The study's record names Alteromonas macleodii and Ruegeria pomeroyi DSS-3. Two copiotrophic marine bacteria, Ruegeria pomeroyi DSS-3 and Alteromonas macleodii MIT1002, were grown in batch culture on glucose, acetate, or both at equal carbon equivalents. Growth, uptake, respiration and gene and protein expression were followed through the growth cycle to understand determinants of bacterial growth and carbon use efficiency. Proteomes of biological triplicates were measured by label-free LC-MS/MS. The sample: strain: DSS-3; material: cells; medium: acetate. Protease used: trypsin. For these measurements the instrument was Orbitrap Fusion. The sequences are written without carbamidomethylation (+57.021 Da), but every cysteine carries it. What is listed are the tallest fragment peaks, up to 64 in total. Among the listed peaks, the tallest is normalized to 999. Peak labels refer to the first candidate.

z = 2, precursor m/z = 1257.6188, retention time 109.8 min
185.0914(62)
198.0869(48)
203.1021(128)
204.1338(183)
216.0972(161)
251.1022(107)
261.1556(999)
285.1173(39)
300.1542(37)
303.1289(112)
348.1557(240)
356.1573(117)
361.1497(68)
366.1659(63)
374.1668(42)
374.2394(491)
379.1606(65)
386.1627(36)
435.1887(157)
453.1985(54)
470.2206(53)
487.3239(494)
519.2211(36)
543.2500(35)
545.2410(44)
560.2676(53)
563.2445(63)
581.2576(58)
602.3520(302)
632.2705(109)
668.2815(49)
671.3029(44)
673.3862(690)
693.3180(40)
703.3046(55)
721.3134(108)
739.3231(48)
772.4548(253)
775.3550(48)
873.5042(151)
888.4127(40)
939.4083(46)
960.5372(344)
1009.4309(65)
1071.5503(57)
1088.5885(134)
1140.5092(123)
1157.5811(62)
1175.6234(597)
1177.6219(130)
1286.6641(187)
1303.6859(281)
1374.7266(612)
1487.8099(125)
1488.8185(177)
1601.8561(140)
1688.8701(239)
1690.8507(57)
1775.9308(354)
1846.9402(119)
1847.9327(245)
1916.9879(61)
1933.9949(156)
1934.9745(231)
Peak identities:
mz,ion
204.1338,y2 +GK
261.1556,y3 +G
374.2394,y4 +L
487.3239,y5 +L
602.3520,y6 +D
673.3862,y7 +A
772.4548,y8 +V
873.5042,y9 +T
960.5372,y10 +S
1088.5885,y11 +Q
1175.6234,y12 +S
1303.6859,y13 +Q
1374.7266,y14 +A
1487.8099,y15 +L
1601.8561,y16 +N
1688.8701,y17 +S
1775.9308,y18 +S
1846.9402,y19 +A
1933.9949,y20 +S
203.1021,b2 +TT
366.1659,b3 +Y
453.1985,b4 +S
581.2576,b5 +Q
668.2815,b6 +S
739.3231,b7 +A
1140.5092,b11
1286.6641,y13-NH3
185.0914,b2-H2O
348.1557,b3-H2O
435.1887,b4-H2O
563.2445,b5-H2O
721.3134,b7-H2O
1009.4309,b10-H2O
198.0869,int SQ-H2O
216.0972,int SQ
251.1022,int YS
285.1173,int SQS-H2O
300.1542,int ADL
303.1289,int SQS
361.1497,int YSQ-H2O
374.1668,int SQSA
379.1606,int YSQ
1488.8185,y15 isotope
1847.9327,y19 isotope
Candidate peptides:
  TTYSQSASSNLAQSQSTVADLLGGK: high
Molecular formula: C104H172N30O42; Calculated mass: 2513.2245 Da; Source protein: CBS domain protein (SPOA0034, Q5LLL6); Organism: Ruegeria pomeroyi; Neutral mass: 2513.223 Da; Stretches of unproven order: G24-K25